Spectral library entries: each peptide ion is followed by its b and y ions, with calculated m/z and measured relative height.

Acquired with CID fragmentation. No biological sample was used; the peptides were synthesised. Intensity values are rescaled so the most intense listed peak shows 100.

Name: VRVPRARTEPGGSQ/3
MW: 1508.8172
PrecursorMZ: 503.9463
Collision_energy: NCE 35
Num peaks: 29
147.076 3 y1+
178.126 1 b3++
234.108 7 y2+
256.177 13 b2+
291.130 2 y3+
304.703 19 b5++
340.222 4 b6++
348.151 3 y4+
355.245 5 b3+
416.201 4 y8++
418.272 17 b7++
445.204 100 y5+
451.720 7 y9++
452.298 2 b4+
468.796 20 b8++
529.771 1 y10++
533.317 54 b9++
574.247 7 y6+
578.297 8 y11++
581.844 1 b10++
608.399 9 b5+
610.355 10 b11++
627.831 65 y12++
638.865 34 b12++
679.436 8 b6+
682.381 33 b13++
831.396 1 y8+
835.537 1 b7+
902.433 9 y9+

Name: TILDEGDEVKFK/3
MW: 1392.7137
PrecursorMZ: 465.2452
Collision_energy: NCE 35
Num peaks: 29
147.113 1 y1+
147.594 1 y2++
211.642 1 y3++
215.139 7 b2+
261.176 1 y4++
294.181 1 y2+
325.697 1 y5++
328.223 1 b3+
383.211 1 y6++
411.721 1 y7++
422.276 1 y3+
443.250 1 b4+
476.243 2 y8++
521.345 1 y4+
533.756 5 y9++
550.777 1 b10++
572.293 1 b5+
590.298 100 y10++
624.311 1 b11++
629.314 1 b6+
646.840 1 y11++
650.387 1 y5+
744.341 1 b7+
765.414 1 y6+
822.436 1 y7+
873.384 1 b8+
951.478 1 y8+
972.452 1 b9+
1100.547 1 b10+

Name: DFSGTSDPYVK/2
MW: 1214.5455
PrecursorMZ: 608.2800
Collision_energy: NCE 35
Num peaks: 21
246.181 4 y2+
263.103 30 b2+
350.135 14 b3+
405.206 1 y7++
407.156 4 b4+
409.245 1 y3+
433.716 1 y8++
477.232 24 y9++
506.297 32 y4+
508.204 24 b5+
550.767 4 y10++
595.236 9 b6+
621.324 22 y5+
708.356 43 y6+
710.263 20 b7+
807.316 1 b8+
809.404 17 y7+
866.425 44 y8+
953.457 100 y9+
970.379 4 b9+
1069.447 33 b10+

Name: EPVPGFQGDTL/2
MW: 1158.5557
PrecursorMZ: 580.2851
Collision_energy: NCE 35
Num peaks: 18
227.103 6 b2+
233.150 91 y2+
326.171 21 b3+
348.177 2 y3+
405.198 8 y4+
423.224 11 b4+
480.245 100 b5+
533.257 18 y5+
627.314 15 b6+
680.325 6 y6+
737.346 7 y7+
755.372 16 b7+
812.394 4 b8+
834.399 44 y8+
927.421 24 b9+
933.468 7 y9+
1028.468 41 b10+
1030.520 73 y10+

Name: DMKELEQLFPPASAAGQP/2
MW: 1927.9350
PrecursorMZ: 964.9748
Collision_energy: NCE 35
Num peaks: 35
301.151 1 y3+
372.188 1 y4+
375.170 1 b3+
443.225 1 y5+
504.212 1 b4+
530.257 2 y6+
601.294 2 y7+
616.305 1 b10++
617.296 2 b5+
698.347 2 y8+
700.350 2 b12++
743.866 1 b13++
746.339 3 b6+
779.385 2 b14++
795.400 100 y9+
841.941 2 y16++
843.414 2 b16++
874.398 4 b7+
907.443 51 b17++
907.461 51 y17++
942.468 13 y10+
987.482 8 b8+
1055.552 3 y11+
1134.550 76 b9+
1183.611 3 y12+
1231.603 2 b10+
1312.653 1 y13+
1328.656 1 b11+
1399.693 4 b12+
1425.737 1 y14+
1486.725 1 b13+
1554.780 1 y15+
1557.762 1 b14+
1628.799 2 b15+
1685.820 1 b16+

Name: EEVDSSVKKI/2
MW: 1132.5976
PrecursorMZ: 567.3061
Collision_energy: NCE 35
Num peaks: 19
259.092 16 b2+
260.197 28 y2+
331.216 22 y6++
358.161 7 b3+
388.292 18 y3+
438.263 42 y8++
473.188 30 b4+
487.360 15 y4+
501.759 92 b9++
502.785 38 y9++
560.220 11 b5+
574.392 5 y5+
647.252 4 b6+
661.424 100 y6+
746.320 9 b7+
776.451 28 y7+
874.415 45 b8+
875.520 40 y8+
1002.510 19 b9+

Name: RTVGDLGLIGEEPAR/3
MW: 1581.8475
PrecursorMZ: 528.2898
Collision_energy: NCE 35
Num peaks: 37
172.108 1 y3++
175.119 1 y1+
179.116 1 b3++
246.156 1 y2+
258.156 1 b2+
265.140 1 b5++
301.151 1 y5++
329.661 2 y6++
343.209 12 y3+
350.193 1 b7++
357.224 1 b3+
386.203 26 y7++
406.735 26 b8++
414.246 1 b4+
442.745 2 y8++
463.277 100 b9++
471.256 2 y9++
472.251 10 y4+
491.788 28 b10++
556.309 12 b11++
601.294 16 y5+
613.822 1 y12++
620.830 15 b12++
642.357 2 b6+
658.315 81 y6+
663.357 1 y13++
669.357 1 b13++
699.378 6 b7+
704.875 3 b14++
771.400 11 y7+
812.462 40 b8+
884.484 1 y8+
925.547 2 b9+
941.505 1 y9+
982.568 1 b10+
1111.611 1 b11+
1240.653 1 b12+

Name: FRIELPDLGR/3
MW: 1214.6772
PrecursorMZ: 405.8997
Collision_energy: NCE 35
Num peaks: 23
173.116 1 y3++
175.119 1 y1+
232.140 4 y2+
273.655 2 b4++
279.156 100 y5++
304.177 1 b2+
330.197 27 b5++
335.698 4 y6++
345.224 5 y3+
378.724 9 b6++
400.219 1 y7++
417.261 1 b3+
436.237 4 b7++
456.761 1 y8++
460.251 7 y4+
492.779 6 b8++
521.290 1 b9++
534.812 1 y9++
546.303 7 b4+
557.304 27 y5+
659.388 35 b5+
670.388 1 y6+
871.467 1 b7+